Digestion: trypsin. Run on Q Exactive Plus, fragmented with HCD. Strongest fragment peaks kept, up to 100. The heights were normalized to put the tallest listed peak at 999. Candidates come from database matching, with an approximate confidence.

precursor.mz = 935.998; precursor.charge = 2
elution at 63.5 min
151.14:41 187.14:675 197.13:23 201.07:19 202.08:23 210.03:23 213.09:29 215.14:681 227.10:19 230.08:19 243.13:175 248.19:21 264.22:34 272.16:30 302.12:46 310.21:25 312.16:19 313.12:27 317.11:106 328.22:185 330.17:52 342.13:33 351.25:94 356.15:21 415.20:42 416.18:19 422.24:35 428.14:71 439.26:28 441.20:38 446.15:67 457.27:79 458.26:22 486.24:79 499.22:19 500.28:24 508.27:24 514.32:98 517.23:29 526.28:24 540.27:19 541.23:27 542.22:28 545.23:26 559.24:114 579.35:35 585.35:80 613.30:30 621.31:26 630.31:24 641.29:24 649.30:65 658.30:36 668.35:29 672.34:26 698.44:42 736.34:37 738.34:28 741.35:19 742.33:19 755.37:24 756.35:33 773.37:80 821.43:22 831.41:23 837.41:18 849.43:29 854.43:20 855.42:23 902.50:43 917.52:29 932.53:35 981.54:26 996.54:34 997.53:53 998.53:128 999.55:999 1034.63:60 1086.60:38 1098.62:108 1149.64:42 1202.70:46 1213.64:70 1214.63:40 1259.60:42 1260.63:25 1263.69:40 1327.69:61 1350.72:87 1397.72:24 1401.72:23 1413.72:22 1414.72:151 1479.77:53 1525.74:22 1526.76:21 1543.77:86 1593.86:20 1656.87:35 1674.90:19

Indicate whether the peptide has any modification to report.
Yes. Reportable: oxidation on M11 and a SILAC label on K17.

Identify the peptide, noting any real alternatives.
TILESNDVPGM[Oxidation]LAYSLK[Label:2H(4)] (99%)

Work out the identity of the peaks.
y1 (151.14); a2 (187.14); b2-18 (197.13); SN internal (202.08); b2 (215.14); ND internal (230.08); LE internal (243.13); y2 (264.22); PGM[Oxidation] internal (302.12); b3-18 (310.21); DVP internal (312.16); SND internal (317.11); b3 (328.22); LES internal (330.17); y3 (351.25); PGM[Oxidation]L internal (415.20); SNDV internal (416.18); b4-18 (439.26); ESND internal (446.15); b4 (457.27); PGM[Oxidation]LA internal (486.24); y9^2 (500.28); y4 (514.32); y5 (585.35); PGM[Oxidation]LAY internal (649.30); y6 (698.44); b7-17 (756.35); b7 (773.37); b8-18 (854.43); b8-17 (855.42); y8 (902.50); y9-18 (981.54); y9 (999.55); y10 (1098.62); y11-64 (1149.64); y11 (1213.64); y12-64 (1263.69); y12 (1327.69); y13-64 (1350.72); y13 (1414.72); y14-64 (1479.77); y14 (1543.77)

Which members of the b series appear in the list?
b2, b3, b4 and b7.

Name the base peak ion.
m/z 999.55 is labelled y9, which refers to the last 9 residues (PGMLAYSLK), charge 1+.